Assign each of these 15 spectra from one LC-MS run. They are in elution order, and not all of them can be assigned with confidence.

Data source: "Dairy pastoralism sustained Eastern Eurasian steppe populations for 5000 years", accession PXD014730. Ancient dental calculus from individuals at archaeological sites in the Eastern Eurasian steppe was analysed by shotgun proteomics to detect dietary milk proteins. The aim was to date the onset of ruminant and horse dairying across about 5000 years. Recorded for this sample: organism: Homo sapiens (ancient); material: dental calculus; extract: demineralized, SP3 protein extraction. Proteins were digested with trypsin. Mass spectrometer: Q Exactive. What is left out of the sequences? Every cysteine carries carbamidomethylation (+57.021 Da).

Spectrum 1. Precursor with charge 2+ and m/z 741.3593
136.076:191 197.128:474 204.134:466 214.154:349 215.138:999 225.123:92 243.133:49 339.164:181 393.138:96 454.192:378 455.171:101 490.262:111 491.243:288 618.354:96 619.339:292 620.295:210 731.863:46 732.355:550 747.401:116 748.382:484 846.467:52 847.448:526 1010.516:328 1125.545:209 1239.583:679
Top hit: Q[+0.9840]INDYVEKGTQ[+0.9840]GK
Conf.: 95%
Molecular formula: C63H100N16O25
Stretches of unproven order: Q1-I2, G9-Q11, G12-K13
Assignments:
- 136.076: imm(Y)
- 204.134: y2
- 215.138: a2
- 225.123: b2-H2O
- 243.133: b2
- 339.164: b3-H2O
- 393.138: internal-NDY
- 454.192: b4-H2O
- 491.243: y5
- 619.339: y6
- 620.295: y11 2+
- 732.355: parent-H2O 2+
- 748.382: y7
- 847.448: y8
- 1010.516: y9
- 1125.545: y10
- 1239.583: y11

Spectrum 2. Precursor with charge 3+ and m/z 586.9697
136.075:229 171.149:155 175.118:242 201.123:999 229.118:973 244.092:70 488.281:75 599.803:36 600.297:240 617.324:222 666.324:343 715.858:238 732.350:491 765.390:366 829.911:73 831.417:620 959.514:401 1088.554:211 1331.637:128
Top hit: VEVIDQDKVDEEALR picked at isotope +1
Conf.: 99%
Molecular formula: C74H124N20O29
Stretches of unproven order: I4-D7, E12-L14
Assignments:
- 175.118: y1
- 201.123: a2
- 229.118: b2
- 244.092: internal-DQ
- 488.281: y4
- 600.297: y5-NH3
- 617.324: y5
- 715.858: y12 2+
- 732.350: y6
- 765.390: y13 2+
- 829.911: y14 2+
- 831.417: y7
- 959.514: y8

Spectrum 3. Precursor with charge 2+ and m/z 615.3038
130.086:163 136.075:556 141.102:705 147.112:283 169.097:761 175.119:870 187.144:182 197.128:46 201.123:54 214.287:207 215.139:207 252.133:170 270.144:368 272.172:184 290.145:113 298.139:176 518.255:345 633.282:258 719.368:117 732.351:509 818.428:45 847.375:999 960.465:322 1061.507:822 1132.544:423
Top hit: PATIDVDVEDR
Conf.: 99%
Molecular formula: C51H84N14O21
Stretches of unproven order: V8-E9
Assignments:
- 141.102: a2
- 169.097: b2
- 175.119: y1
- 187.144: internal-TI-CO
- 197.128: internal-TI-H2O
- 215.139: internal-TI
- 252.133: b3-H2O
- 270.144: b3
- 290.145: y2
- 518.255: y4
- 633.282: y5
- 732.351: y6
- 847.375: y7
- 960.465: y8
- 1061.507: y9
- 1132.544: y10

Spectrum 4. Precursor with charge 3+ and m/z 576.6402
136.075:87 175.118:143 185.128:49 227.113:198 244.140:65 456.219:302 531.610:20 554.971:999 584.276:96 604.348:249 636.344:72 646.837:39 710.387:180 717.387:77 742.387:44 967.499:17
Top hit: SRPDQPLRDVAGM[+15.9949]LR picked at isotope +1
Conf.: 80%
Competing matches: SRPDQP[+15.9949]LRDVAGMLR picked at isotope +1 (10%)
Assignments (first sequence):
- 175.118: y1
- 227.113: b2-NH3
- 244.140: b2
- 456.219: b4
- 554.971: parent-CH4SO 3+
- 584.276: b5
- 604.348: y11-CH4SO 2+
- 636.344: y11 2+
- 646.837: b12 2+
- 710.387: y13-CH4SO 2+
- 742.387: y13 2+

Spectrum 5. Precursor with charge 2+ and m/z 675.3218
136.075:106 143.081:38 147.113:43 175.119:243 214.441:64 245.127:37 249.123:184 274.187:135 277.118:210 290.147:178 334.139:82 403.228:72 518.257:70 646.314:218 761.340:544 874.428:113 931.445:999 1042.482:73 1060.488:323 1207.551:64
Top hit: AAFEGVDMPGVQ[+0.9840]K
Conf.: 80%
Assignments:
- 143.081: b2
- 147.113: y1
- 249.123: internal-FE-CO
- 277.118: internal-FE
- 290.147: b3
- 334.139: internal-FEG
- 874.428: y8
- 931.445: y9
- 1042.482: y10-H2O
- 1060.488: y10
- 1207.551: y11

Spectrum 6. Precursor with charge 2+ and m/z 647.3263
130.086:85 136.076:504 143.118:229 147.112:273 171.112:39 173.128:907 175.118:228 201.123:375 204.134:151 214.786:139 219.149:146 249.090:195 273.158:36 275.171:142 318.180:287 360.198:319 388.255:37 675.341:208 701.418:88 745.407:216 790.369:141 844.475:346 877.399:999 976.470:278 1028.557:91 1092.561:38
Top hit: GLFVSDSIDGAGR
Conf.: 99%
Molecular formula: C55H88N16O20
Stretches of unproven order: G1-L2, S7-D9, G10-G12
Assignments:
- 143.118: a2
- 171.112: b2
- 173.128: internal-SI-CO
- 175.118: y1
- 201.123: internal-SI
- 318.180: b3
- 360.198: y4
- 675.341: y7
- 790.369: y8
- 877.399: y9
- 976.470: y10

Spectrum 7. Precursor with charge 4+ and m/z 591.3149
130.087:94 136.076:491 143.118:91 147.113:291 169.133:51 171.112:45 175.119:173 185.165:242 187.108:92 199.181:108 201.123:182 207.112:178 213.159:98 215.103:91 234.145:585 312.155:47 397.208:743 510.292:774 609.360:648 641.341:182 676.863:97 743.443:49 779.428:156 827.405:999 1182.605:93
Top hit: VDDSGKRIPVDVAEGDVVIYSK picked at isotope +1
Conf.: 90%
Molecular formula: C103H169N27O36
Stretches of unproven order: V1-D2, D3-D11, E14-D16
Assignments:
- 130.087: y1-NH3
- 136.076: imm(Y)
- 143.118: internal-VA-CO
- 147.113: y1
- 171.112: internal-VA
- 185.165: internal-VI-CO
- 187.108: a2
- 213.159: internal-VI
- 215.103: b2
- 234.145: y2
- 312.155: internal-PVD
- 397.208: y3
- 510.292: y4
- 609.360: y5
- 641.341: b12 2+
- 676.863: b13 2+
- 827.405: b16 2+
- 1182.605: b11

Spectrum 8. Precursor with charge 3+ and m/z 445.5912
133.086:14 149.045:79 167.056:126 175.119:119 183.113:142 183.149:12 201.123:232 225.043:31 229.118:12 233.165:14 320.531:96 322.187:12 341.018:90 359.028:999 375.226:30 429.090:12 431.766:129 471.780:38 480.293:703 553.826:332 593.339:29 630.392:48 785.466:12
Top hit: EVFPIRATVFR
Conf.: 99%
Molecular formula: C63H99N17O15
Stretches of unproven order: E1-V2, A7-V9
Assignments:
- 175.119: y1
- 201.123: a2
- 229.118: b2
- 320.531: y8 3+
- 322.187: y2
- 375.226: y6 2+
- 431.766: y7 2+
- 471.780: y8-NH3 2+
- 480.293: y8 2+
- 553.826: y9 2+
- 593.339: y5

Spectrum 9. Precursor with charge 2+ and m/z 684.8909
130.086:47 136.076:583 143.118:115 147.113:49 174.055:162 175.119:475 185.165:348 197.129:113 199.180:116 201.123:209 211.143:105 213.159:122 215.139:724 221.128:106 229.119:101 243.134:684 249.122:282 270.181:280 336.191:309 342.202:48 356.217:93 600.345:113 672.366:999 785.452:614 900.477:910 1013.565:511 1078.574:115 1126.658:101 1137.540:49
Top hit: EIILN[+0.9840]LPATVER
Conf.: 99%
Molecular formula: C61H105N15O20
Stretches of unproven order: E1-I2, P7-E11
Assignments:
- 175.119: y1
- 201.123: internal-TV
- 211.143: internal-LP
- 215.139: a2
- 229.119: internal-LN[+0.9840]
- 243.134: b2
- 342.202: internal-ILN[+0.9840]
- 356.217: b3
- 672.366: y6
- 785.452: y7
- 900.477: y8
- 1013.565: y9

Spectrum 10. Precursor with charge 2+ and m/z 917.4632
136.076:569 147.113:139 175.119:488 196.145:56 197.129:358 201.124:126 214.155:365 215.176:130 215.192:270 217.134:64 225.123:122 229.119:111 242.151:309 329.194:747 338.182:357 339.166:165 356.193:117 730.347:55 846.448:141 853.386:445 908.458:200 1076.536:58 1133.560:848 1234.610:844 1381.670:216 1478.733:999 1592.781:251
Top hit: QINPFTGTEVW[+31.9898]TVPGR
Conf.: 85%
Molecular formula: C82H124N22O26
Stretches of unproven order: Q1-I2, T8-E9, V10-V13, P14-G15
Assignments:
- 175.119: y1
- 197.129: internal-VP
- 201.124: internal-TV
- 214.155: a2
- 225.123: b2-NH3
- 229.119: internal-EV
- 242.151: b2
- 329.194: y3
- 338.182: b3-H2O
- 339.166: b3-NH3
- 356.193: b3
- 730.347: y6-NH3
- 846.448: y7
- 908.458: parent-H2O 2+
- 1076.536: y9
- 1133.560: y10
- 1234.610: y11
- 1381.670: y12
- 1478.733: y13
- 1592.781: y14

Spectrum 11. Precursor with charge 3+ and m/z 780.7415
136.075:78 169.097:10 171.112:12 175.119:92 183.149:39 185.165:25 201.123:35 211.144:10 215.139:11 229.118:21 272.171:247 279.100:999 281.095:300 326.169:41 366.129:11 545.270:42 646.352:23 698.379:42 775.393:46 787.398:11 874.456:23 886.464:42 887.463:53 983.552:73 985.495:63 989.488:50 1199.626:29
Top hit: TLM[+15.9949]TQSPQTVPDPADRTVIPR picked at isotope +1
Conf.: 30%
Assignments:
- 175.119: y1
- 215.139: b2
- 272.171: y2

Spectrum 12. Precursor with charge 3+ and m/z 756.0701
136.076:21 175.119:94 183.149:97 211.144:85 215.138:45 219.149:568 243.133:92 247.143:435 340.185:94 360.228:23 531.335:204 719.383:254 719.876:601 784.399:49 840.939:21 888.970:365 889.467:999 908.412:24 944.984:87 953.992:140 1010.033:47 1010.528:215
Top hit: FVLEPLEPGFGYTLGN[+0.9840]SLRR
Conf.: 85%
Molecular formula: C105H160N26O30
Stretches of unproven order: F1-V2, P8-N16, S17-R19
Assignments:
- 136.076: imm(Y)
- 175.119: y1
- 183.149: internal-PL-CO
- 211.144: internal-PL
- 215.138: internal-TL
- 219.149: a2
- 243.133: internal-LE
- 247.143: b2
- 340.185: internal-LEP
- 360.228: b3
- 531.335: y4
- 719.876: y13 2+
- 784.399: y14 2+
- 840.939: y15 2+
- 889.467: y16 2+
- 944.984: y17-H2O 2+
- 953.992: y17 2+
- 1010.528: y18 2+

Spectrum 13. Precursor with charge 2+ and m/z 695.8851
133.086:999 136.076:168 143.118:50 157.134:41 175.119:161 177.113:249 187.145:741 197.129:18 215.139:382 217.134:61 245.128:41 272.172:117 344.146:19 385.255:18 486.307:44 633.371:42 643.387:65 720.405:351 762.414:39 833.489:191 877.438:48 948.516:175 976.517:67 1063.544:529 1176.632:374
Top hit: TLIDN[+0.9840]LSFTLPR
Conf.: 99%
Molecular formula: C63H103N15O20
Stretches of unproven order: T1-L2
Assignments:
- 175.119: y1
- 187.145: a2
- 197.129: b2-H2O
- 215.139: b2
- 272.172: y2
- 344.146: internal-IDN[+0.9840]
- 385.255: y3
- 486.307: y4
- 633.371: y5
- 720.405: y6
- 833.489: y7
- 948.516: y8
- 1063.544: y9
- 1176.632: y10

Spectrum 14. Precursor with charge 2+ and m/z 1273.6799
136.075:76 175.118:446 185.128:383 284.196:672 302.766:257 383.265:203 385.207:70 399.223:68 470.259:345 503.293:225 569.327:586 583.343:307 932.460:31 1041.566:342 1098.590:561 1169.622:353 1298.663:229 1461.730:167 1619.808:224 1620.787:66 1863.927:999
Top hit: ALVVADLPFGTYEAGPEQALASAVR picked at isotope +1
Conf.: 99%
Molecular formula: C115H181N29O36
Stretches of unproven order: A1-L2, A5-D6, P8-F9, G10-T11, P16-L20, A21-V24
Assignments:
- 136.075: imm(Y)
- 175.118: y1
- 185.128: b2
- 284.196: b3
- 383.265: b4
- 385.207: internal-VVAD
- 399.223: internal-VADL
- 503.293: y5
- 569.327: b6
- 932.460: y18 2+
- 1041.566: y10
- 1098.590: y11
- 1169.622: y12
- 1298.663: y13
- 1461.730: y14
- 1619.808: y16
- 1863.927: y18

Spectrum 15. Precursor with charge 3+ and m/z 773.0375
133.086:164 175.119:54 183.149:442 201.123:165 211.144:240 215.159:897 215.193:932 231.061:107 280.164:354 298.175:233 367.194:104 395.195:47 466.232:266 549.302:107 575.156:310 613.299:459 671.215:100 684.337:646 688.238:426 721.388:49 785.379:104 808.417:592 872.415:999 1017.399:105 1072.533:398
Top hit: N[+0.9840]DN[+0.9840]DNIFLSPLSISTAFAM[+15.9949]TK
Conf.: 60%
Competing matches: N[+0.9840]DNDN[+0.9840]IFLSPLSISTAFAM[+15.9949]TK (30%); NDN[+0.9840]DN[+0.9840]IFLSPLSISTAFAM[+15.9949]TK (10%)
Assignments (first sequence):
- 183.149: internal-PL-CO
- 201.123: internal-LS
- 211.144: internal-PL
- 231.061: b2
- 280.164: internal-LSP-H2O
- 298.175: internal-LSP
- 395.195: y3
- 466.232: y4
- 549.302: y5-CH4SO
- 575.156: b5
- 613.299: y5
- 671.215: b6-NH3
- 684.337: y6
- 688.238: b6
- 721.388: y7-CH4SO
- 785.379: y7
- 808.417: y8-CH4SO
- 872.415: y8
- 1072.533: y10